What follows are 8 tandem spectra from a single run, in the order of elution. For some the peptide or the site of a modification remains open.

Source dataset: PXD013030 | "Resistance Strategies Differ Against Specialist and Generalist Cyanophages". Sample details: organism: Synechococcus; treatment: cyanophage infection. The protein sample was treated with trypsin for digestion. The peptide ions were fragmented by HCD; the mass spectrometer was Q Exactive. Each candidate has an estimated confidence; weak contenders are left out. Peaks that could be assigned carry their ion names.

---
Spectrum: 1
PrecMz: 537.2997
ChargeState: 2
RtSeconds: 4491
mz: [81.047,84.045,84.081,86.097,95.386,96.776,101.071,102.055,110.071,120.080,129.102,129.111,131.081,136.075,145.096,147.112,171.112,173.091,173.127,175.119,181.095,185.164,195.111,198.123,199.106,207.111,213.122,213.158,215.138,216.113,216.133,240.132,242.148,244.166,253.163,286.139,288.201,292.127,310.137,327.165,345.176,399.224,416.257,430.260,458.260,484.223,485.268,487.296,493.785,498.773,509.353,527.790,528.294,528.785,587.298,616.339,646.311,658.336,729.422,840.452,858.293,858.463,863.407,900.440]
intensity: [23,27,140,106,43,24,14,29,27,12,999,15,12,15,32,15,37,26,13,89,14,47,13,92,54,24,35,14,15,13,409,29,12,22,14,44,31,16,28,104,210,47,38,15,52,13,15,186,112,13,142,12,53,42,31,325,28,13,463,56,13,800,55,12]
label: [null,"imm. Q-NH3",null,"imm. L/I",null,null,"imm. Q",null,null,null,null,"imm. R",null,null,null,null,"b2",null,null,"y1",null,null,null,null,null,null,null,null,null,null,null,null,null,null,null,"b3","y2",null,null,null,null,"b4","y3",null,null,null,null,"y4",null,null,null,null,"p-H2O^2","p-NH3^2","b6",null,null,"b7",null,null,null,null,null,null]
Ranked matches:
* VADISTAQLR	medium

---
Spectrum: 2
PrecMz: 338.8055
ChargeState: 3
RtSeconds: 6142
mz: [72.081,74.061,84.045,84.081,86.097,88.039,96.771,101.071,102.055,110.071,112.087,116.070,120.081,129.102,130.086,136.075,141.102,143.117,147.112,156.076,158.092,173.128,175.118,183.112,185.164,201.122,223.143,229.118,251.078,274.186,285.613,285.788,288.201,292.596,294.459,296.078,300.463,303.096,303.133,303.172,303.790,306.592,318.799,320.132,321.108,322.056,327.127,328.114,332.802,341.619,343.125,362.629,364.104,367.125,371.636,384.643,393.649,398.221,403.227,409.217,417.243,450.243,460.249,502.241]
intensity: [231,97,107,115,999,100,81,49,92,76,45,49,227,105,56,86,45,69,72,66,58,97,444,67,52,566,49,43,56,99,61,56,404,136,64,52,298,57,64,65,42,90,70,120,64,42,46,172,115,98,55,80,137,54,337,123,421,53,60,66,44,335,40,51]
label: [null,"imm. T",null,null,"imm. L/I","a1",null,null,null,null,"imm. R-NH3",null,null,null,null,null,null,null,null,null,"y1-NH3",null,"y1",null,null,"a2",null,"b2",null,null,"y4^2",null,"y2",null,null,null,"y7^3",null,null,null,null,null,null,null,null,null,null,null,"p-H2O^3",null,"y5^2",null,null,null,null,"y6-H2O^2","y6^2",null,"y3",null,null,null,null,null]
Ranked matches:
* DLTDEDLR, carrying a calcium ion in place of two protons (+37.947 Da) at an undetermined site	fairly high

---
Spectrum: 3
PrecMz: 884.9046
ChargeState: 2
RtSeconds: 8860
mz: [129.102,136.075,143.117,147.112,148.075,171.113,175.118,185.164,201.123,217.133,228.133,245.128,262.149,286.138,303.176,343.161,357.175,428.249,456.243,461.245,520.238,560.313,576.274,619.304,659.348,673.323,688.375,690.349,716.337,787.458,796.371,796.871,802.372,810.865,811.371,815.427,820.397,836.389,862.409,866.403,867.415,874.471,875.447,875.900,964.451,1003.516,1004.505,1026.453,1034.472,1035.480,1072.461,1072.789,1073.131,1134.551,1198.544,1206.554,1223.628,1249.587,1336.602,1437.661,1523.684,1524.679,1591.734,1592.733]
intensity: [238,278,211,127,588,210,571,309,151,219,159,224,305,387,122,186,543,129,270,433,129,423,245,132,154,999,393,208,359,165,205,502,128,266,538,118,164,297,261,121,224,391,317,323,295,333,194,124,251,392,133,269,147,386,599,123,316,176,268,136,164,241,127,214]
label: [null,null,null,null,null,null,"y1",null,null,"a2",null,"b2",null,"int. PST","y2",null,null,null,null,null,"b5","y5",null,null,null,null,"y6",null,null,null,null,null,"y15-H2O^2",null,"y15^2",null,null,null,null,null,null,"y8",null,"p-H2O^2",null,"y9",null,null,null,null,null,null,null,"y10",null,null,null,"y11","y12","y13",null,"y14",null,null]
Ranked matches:
* FPSTSDMESVQGSIQR	medium

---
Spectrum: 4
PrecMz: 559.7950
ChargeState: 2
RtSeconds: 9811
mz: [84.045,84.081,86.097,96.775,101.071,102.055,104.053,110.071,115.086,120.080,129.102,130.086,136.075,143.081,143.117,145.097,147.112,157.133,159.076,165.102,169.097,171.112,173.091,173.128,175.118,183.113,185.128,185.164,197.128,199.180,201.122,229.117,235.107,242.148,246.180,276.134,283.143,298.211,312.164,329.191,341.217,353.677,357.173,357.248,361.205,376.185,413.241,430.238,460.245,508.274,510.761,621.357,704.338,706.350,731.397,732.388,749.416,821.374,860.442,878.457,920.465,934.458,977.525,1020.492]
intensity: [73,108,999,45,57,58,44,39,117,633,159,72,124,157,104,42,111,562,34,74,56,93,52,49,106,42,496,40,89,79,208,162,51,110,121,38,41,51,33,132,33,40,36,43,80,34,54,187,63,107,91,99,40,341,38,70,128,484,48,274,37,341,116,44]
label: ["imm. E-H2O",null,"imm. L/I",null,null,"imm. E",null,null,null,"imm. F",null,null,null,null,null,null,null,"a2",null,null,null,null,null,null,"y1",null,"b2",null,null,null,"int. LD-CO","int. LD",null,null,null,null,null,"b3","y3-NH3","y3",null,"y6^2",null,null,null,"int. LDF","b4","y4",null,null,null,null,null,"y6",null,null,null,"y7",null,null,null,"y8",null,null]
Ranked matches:
* ALLDFETPGR	high
Chemical formula: C50H79N13O16

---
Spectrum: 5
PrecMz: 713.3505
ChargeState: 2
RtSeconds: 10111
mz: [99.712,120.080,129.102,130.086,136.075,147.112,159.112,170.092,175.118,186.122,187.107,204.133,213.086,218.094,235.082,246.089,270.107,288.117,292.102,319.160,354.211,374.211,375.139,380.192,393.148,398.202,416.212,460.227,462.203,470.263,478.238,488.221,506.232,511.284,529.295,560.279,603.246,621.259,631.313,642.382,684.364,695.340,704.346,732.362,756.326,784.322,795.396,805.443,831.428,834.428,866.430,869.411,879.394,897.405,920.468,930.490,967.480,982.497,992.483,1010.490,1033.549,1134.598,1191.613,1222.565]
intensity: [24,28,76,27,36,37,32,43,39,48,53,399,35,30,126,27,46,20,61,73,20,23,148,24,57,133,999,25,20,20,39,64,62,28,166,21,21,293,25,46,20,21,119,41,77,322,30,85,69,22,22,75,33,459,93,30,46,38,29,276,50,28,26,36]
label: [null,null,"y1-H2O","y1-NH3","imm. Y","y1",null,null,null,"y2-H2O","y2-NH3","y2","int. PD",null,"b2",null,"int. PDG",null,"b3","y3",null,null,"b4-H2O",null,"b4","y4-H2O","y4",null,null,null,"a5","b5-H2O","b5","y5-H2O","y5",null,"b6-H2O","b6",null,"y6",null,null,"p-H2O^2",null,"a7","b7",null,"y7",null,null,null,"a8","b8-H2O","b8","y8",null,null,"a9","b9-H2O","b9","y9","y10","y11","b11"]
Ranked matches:
* HN(-nh3)GTLDYLLPDGK	medium

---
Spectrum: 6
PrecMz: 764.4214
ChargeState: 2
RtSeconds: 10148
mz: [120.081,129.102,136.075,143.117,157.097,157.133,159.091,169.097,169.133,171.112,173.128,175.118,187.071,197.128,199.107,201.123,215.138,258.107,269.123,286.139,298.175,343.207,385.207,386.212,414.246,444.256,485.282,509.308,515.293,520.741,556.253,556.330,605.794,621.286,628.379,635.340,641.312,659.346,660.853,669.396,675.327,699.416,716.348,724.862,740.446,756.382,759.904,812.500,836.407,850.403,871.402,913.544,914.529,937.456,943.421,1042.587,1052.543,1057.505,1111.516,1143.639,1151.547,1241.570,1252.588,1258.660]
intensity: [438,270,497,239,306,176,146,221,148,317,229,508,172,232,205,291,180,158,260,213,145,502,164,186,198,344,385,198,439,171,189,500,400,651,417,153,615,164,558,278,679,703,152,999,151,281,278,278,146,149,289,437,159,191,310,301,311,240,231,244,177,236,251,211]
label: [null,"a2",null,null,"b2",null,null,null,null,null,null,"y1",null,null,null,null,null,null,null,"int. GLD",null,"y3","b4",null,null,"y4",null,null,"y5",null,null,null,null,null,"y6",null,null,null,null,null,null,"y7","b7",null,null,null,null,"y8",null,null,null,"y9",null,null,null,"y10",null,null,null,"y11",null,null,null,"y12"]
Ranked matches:
* VGLDTETLALATPAR	high
Chemical formula: C66H114N18O23

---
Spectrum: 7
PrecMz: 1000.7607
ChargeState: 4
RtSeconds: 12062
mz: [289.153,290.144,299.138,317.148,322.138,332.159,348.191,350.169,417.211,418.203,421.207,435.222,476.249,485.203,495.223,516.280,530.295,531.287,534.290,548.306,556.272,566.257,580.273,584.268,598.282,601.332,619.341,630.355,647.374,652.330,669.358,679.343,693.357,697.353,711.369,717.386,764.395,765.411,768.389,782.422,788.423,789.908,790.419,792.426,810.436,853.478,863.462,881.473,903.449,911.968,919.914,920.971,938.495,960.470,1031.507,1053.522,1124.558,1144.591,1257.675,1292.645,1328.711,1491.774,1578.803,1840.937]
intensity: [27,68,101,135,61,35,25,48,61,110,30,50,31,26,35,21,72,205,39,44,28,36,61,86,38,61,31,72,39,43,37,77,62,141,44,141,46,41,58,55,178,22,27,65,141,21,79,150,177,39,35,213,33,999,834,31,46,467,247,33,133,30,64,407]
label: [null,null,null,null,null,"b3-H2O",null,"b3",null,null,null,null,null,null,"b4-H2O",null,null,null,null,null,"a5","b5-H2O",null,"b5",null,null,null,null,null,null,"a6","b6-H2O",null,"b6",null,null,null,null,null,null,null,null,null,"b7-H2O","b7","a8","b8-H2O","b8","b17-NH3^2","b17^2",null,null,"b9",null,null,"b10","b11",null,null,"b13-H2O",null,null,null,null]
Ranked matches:
* YVSYALLAGDASVLQDRC(cam)LN(deam)GLRETYAALGVPTGSAAR	low
* YVSYALLAGDASVLQDRC(cam)LNGLRETYAALGVPTGSAAR picked at isotope +1	very low
The extra dalton could be deamidation or an isotope peak.

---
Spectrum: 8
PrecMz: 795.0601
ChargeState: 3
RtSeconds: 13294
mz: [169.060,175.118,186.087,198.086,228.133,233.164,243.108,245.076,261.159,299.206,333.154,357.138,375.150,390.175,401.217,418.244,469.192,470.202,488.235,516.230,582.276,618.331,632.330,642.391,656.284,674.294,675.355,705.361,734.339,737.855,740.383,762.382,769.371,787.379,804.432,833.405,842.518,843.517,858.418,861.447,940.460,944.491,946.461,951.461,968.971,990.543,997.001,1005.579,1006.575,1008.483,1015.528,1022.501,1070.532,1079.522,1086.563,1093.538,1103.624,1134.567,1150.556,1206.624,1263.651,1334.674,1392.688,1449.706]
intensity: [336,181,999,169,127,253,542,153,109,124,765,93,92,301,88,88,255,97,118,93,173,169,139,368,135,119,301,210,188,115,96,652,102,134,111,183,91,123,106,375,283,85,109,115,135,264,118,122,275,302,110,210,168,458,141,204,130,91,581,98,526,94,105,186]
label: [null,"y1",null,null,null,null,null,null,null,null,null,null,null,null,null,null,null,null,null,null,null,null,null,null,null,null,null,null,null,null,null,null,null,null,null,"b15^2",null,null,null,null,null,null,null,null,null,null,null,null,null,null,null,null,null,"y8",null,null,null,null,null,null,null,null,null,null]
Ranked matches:
* RMDEAIEAALAMPEHEQRQR picked at isotope +2	low
* SLDMDSIIAEVKAQYEDIANR picked at isotope +2	very low
Different peptides fit this precursor.